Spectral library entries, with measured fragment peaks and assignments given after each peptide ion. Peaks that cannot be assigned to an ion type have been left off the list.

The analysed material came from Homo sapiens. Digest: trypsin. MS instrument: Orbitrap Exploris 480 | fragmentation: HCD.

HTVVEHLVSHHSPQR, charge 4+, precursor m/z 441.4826
173.128;28 <TV-CO internal>
175.119;36 <y1+>
197.103;24 <SH-CO internal>
201.123;19 <TV internal>
211.118;7 <a2+>
223.155;8 <HL-CO internal>
225.099;26 <SH internal>
239.114;35 <b2+>
251.150;8 <HL internal>
267.109;13 <EH internal>
303.659;34 <y5-H2O++>
312.664;48 <y5++>
338.182;19 <b3+>
343.174;21 <b6-H2O++>
352.179;53 <b6++>
372.188;7 <y6-H2O++>
381.193;17 <y6++>
383.201;10 <y3-NH3+>
399.713;8 <b7-H2O++>
399.879;9 <y10+++>
400.229;88 <y3+>
408.722;15 <b7++>
415.704;7 <y7-H2O++>
419.238;8 <b4-H2O+>
424.708;20 <y7++>
436.979;17 <prec-H2O++++>
465.243;14 <y8-H2O++>
474.243;19 <y8++>
487.261;100 <y4+>
492.765;11 <b9-H2O++>
521.780;13 <y9-H2O++>
530.783;23 <y9++>
538.296;7 <a5+>
548.281;29 <b5-H2O+>
561.295;9 <b10-H2O++>
566.292;43 <b5+>
599.314;16 <y10++>
606.310;13 <y5-H2O+>
624.319;44 <y5+>
654.834;7 <y11-H2O++>
685.341;12 <b6-H2O+>
703.355;22 <b6+>
713.372;8 <y12++>
761.378;9 <y6+>
816.436;8 <b7+>
848.413;17 <y7+>
915.500;7 <b8+>
947.478;9 <y8+>
984.524;11 <b9-H2O+>
1002.527;7 <b9+>
Match confidence: 0.99